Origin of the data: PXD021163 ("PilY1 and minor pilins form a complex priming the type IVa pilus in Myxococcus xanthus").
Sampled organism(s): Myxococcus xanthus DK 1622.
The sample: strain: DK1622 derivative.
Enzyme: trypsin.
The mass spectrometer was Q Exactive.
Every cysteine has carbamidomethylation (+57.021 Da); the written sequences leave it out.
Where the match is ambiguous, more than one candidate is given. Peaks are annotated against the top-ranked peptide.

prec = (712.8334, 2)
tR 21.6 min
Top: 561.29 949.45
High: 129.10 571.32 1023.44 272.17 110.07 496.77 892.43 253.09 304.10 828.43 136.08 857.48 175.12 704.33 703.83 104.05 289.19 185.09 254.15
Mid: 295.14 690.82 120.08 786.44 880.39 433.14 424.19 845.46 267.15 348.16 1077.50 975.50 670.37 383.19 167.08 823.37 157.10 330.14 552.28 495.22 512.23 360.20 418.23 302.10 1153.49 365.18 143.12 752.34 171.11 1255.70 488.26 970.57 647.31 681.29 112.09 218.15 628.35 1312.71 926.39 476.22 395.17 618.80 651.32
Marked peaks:
mz,ion
175.12,y1 +R
272.17,y2 +P
845.46,y8
496.77,y9^2+ +F
561.29,y10^2+ +E
618.80,y11^2+ +D
647.31,y12^2+ +G
304.10,b3 +MGD
433.14,b4 +E
1153.49,b11
670.37,y6-17
828.43,y8-17
975.50,y9-17
488.26,y9-17^2+
552.28,y10-18^2+
703.83,prec-18^2+
704.33,prec-17^2+
302.10,int GDE
104.05,M immonium
112.09,R-17 immonium
120.08,F immonium
Leading candidate: MGDEFGTTTGRPR
Match probability: 99%
Mods: none; Chemical formula: C58H93N19O21S; Calculated monoisotopic mass: 1423.6514 Da; Mass error: +0.6 ppm; Explained intensity: 37%; Bonds covered: 7 of 12; Source protein: Adenylosuccinate synthetase (purA, Q1D936); Residues: 299-311; Species: Myxococcus xanthus
Likely interfering peptide: HDAANTAAAGPSTLASKPTPTR, charge 3, m/z 712.37; its peaks: b2 253.09, b4 395.17, y5 571.32, b7 681.29, b8 752.34, y7 786.44, b9 823.37, y8 857.48, b10 880.39, y9 970.57, y12 1255.70